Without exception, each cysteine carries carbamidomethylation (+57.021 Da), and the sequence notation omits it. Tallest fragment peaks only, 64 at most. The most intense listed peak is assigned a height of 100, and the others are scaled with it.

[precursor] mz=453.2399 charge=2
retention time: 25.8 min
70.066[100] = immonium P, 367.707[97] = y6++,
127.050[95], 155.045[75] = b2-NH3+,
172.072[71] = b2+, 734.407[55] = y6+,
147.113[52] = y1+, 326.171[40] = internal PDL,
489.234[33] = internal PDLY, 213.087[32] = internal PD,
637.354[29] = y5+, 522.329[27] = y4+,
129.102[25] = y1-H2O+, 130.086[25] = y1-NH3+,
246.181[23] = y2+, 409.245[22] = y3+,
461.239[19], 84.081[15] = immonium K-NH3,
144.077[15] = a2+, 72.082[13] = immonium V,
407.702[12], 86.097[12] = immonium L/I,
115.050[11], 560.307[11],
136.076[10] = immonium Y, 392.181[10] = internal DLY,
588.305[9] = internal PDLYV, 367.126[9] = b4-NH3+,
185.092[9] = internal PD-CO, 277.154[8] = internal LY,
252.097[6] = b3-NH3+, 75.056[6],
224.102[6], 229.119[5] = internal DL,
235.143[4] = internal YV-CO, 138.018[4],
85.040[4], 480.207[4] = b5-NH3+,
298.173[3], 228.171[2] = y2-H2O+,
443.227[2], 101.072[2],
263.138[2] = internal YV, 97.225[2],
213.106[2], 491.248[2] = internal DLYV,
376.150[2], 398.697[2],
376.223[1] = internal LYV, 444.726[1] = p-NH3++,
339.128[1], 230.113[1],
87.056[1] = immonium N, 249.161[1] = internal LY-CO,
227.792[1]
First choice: GNPDLYVK 0.99
PTMs: none
Theoretical neutral mass: 904.4654 Da
Bond coverage: 6 of 7
Protein: Matrix-associated zinc metalloprotease FibA (fibA, Q1CZD2)
Residues: 678-685
Order taken from the database: G1-N2

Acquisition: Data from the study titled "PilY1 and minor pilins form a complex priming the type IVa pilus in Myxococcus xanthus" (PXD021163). The sample was obtained from Myxococcus xanthus DK 1622. Experimental condition: strain: DK1622 derivative. The enzyme used for digestion was trypsin. The peptides were measured on Q Exactive.